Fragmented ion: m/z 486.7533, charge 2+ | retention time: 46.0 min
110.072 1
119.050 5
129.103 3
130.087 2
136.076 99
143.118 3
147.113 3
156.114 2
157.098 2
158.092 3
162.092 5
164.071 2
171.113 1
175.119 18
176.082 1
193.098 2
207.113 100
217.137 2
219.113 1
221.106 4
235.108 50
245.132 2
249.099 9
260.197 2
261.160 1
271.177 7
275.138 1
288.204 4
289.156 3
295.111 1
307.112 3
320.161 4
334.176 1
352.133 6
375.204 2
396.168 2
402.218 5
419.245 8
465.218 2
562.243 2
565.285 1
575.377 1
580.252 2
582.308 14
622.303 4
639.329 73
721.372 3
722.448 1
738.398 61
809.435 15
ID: YAVGYMLR [99%]
PTMs: none | Formula: C45H69N11O11S | Theoretical neutral mass: 971.4899 Da | Error: +2.2 ppm | Matched intensity: 89% | Organism: Homo sapiens | Neutral mass: 971.492 Da | Order taken from the database: none
Fragment assignments: 175.12 (y1), 288.20 (y2), 419.25 (y3), 582.31 (y4), 639.33 (y5), 738.40 (y6), 809.44 (y7), 235.11 (b2), 334.18 (b3), 158.09 (y1-NH3), 271.18 (y2-NH3), 402.22 (y3-NH3), 565.29 (y4-NH3), 622.30 (y5-NH3), 721.37 (y6-NH3), 207.11 (a2), 129.10 (int(VG-CO)), 143.12 (int(AV-CO)), 157.10 (int(VG)), 171.11 (int(AV)), 217.14 (int(ML-CO)), 245.13 (int(ML)), 295.11 (int(YM)), 320.16 (int(VGY)), 352.13 (int(GYM)), 465.22 (int(GYML)), 136.08 (imm Y)

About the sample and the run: Origin (species): Homo sapiens. These are HCD spectra.